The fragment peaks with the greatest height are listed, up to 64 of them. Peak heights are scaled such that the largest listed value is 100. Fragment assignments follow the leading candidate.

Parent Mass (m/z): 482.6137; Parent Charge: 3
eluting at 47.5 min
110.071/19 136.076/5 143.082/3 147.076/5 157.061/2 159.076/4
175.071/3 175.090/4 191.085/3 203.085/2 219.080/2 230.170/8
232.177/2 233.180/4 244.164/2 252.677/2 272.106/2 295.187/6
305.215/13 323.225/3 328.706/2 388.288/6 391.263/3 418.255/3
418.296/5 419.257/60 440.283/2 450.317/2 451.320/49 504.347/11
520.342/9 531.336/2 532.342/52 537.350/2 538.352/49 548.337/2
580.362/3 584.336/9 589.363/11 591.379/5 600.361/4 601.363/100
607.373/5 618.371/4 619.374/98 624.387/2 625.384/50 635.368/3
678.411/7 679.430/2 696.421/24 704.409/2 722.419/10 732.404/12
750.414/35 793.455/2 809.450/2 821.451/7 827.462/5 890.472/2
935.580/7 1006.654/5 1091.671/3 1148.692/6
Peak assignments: 451.320 [y_1 +K[TMTpro]], 538.352 [y_2 +S], 625.384 [y_3 +S], 696.421 [y_4 +A], 827.462 [y_5 +M], 419.257 [b_1 +[TMTpro]-N], 532.342 [b_2 +I], 619.374 [b_3 +S], 750.414 [b_4 +M], 821.451 [b_5 +A], 520.342 [y_2-18], 607.373 [y_3-18], 678.411 [y_4-18], 809.450 [y_5-18], 601.363 [b_3-18], 732.404 [b_4-18], 890.472 [b_6-18], 391.263 [a_1], 504.347 [a_2], 591.379 [a_3], 722.419 [a_4], 793.455 [a_5], 147.076 [internal-SS-28], 157.061 [internal-SS-18], 159.076 [internal-AS], 175.071 [internal-SS], 175.090 [internal-MA-28], 191.085 [internal-SM-28], 203.085 [internal-MA], 219.080 [internal-SM], 305.215 [cleaved tag]
Candidate: [TMTpro]-NISMASSK[TMTpro]
Match probability: 0.99
Alternatives: none close
Mods: a TMTpro tag on the N-terminus and a TMTpro tag on K8 | Chemical formula: C49[13C]14H110N12[15N]4O19S | Precursor error: -0.8 ppm | Matched intensity: 82% | Cleavages seen: 7 of 7 | Measured neutral mass: 1444.819 Da | Order not fixed by the main ion series: none

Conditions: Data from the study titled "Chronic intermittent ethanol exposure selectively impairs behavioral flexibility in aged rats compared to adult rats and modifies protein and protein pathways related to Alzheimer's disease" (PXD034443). This sample is of Rattus norvegicus origin. Conditions of this sample: material: hippocampus; time: young adult (8 weeks old at start); tmt mix: ethanol gavage and water gavage rats; fraction: 11. Enzyme used for proteolysis: trypsin. Spectra were acquired on Q Exactive HF.